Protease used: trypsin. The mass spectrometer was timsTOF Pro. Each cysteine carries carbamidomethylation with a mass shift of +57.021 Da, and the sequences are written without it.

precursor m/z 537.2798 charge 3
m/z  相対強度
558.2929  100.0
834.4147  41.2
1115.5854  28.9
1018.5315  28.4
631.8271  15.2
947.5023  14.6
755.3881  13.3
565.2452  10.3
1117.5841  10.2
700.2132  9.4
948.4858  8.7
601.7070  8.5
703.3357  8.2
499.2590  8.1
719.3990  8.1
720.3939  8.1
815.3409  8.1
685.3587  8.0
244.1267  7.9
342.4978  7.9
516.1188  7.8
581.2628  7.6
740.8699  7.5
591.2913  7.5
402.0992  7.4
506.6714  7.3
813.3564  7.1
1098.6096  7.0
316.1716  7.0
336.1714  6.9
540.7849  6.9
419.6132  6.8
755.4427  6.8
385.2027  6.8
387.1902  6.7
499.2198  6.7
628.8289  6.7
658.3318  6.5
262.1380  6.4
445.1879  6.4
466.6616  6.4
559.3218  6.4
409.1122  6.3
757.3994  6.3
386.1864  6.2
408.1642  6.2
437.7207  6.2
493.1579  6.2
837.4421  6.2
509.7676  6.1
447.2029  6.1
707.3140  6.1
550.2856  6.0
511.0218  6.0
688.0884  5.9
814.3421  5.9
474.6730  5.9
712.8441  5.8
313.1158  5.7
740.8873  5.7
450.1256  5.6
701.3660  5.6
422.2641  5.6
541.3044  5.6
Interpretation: IFSFPAIDKETVDK (0.99)
Modifications: none | Calculated monoisotopic mass: 1608.8399 Da | Bonds covered: 8 of 13 | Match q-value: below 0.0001 | Order not fixed by the main ion series: I1-S3, E10-V12, D13-K14
Peak labels: 262.1380 -> y2, 591.2913 -> y5, 719.3990 -> y6, 834.4147 -> y7, 947.5023 -> y8, 1018.5315 -> y9, 509.7676 -> y9++, 1115.5854 -> y10, 558.2929 -> y10++, 631.8271 -> y11++, 244.1267 -> y2-H2O, 701.3660 -> y6-H2O, 445.1879 -> ETVD internal